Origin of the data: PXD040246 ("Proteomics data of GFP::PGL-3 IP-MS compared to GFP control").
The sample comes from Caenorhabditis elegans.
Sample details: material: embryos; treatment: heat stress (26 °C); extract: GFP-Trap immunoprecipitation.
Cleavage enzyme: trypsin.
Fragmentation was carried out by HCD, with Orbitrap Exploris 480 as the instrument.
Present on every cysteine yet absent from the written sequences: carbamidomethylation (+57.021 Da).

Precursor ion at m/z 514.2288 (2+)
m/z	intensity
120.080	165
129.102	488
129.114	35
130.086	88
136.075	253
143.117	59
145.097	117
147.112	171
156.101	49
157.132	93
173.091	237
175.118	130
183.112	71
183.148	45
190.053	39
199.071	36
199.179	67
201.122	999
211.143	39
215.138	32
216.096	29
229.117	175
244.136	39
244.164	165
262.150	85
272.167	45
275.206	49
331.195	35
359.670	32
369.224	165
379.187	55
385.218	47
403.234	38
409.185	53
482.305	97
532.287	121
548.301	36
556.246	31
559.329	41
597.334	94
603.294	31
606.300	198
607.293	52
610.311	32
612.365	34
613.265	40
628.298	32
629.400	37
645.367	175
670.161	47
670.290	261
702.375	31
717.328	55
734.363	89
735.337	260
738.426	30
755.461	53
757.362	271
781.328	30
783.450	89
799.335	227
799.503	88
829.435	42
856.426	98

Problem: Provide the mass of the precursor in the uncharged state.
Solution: Subtract 1.00728 from the m/z and multiply the result by 2: 1026.443 Da.

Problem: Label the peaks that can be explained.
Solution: 175.118 y1 +R, 262.150 y2 +S, 409.185 y3 +M[Oxidation], 556.246 y4 +F, 613.265 y5 +G, 670.290 y6 +G, 799.335 y7 +E, 229.117 b2 +DI, 244.136 y2-H2O, 735.337 y7-CH4SO, 781.328 y7-H2O, 201.122 a2, 120.080 imm. F, 129.114 imm. R

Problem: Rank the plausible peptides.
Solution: DIEGGFM[Oxidation]SR (very high)

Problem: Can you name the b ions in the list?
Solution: b2.

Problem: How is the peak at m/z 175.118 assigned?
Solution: The identity of the m/z 175.118 peak is y1: the last residue (R), charge 1+.

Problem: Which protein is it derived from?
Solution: Dynamin (dyn-1, P39055), residues 573 to 581.